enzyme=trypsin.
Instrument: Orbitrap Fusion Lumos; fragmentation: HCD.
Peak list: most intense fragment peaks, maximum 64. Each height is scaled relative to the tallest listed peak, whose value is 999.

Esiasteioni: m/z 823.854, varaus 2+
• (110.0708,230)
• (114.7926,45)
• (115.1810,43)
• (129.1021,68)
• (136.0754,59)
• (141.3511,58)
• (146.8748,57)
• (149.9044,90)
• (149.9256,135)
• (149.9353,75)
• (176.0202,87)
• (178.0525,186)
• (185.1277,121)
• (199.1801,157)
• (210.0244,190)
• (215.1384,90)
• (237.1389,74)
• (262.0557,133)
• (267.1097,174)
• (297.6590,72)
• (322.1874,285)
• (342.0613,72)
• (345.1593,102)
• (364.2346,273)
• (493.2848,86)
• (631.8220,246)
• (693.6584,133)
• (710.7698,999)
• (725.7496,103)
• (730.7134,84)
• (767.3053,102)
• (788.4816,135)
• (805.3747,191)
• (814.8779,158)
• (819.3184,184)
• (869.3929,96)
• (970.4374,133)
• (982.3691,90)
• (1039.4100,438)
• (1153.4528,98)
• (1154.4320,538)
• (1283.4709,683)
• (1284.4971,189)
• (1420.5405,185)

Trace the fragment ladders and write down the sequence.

With m/z 823.854 and charge 2+, the precursor has a neutral mass of 1645.693 Da.

y series, C-terminal residue first, counted from water plus a proton (19.018):
y1 185.1277: +166.1099 = R(+10.01)
y2 345.1593: +160.0316 = C(+57.02)
y? 819.3184: +474.1591 = an unassigned stretch
y? 982.3691: +163.0507 = Y
y? 1039.4100: +57.0409 = G
y? 1154.4320: +115.0220 = D
y? 1283.4709: +129.0389 = E
y? 1420.5405: +137.0696 = H
MH+ - last y ion: 226.16 = perhaps L/I + L/I

Start at 1.007 (a proton) and follow the b series from the N-terminus:
b? 364.2346: +363.2273 = an unassigned stretch
b? 493.2848: +129.0502 = E

Partial sequence: [226.16 Da]HEDGY[474.1591 Da]C(+57.02)R(+10.01).

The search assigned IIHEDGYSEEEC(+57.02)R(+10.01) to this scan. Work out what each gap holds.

- II: calculated 226.168, observed 226.16
- SEEE: calculated 474.160, observed 474.1591
The peptide's calculated mass is 1645.692 Da.

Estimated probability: 99%
Assigned peaks: 185.13 is y1 | 345.16 is y2 | 819.32 is y6 | 982.37 is y7 | 1039.41 is y8 | 1154.43 is y9 | 1283.47 is y10 | 1420.54 is y11 | 710.77 is y11^2 | 767.31 is y12^2 | 364.23 is b3 | 493.28 is b4 | 199.18 is a2 | 267.11 is int(HE) | 110.07 is imm(H) | 136.08 is imm(Y)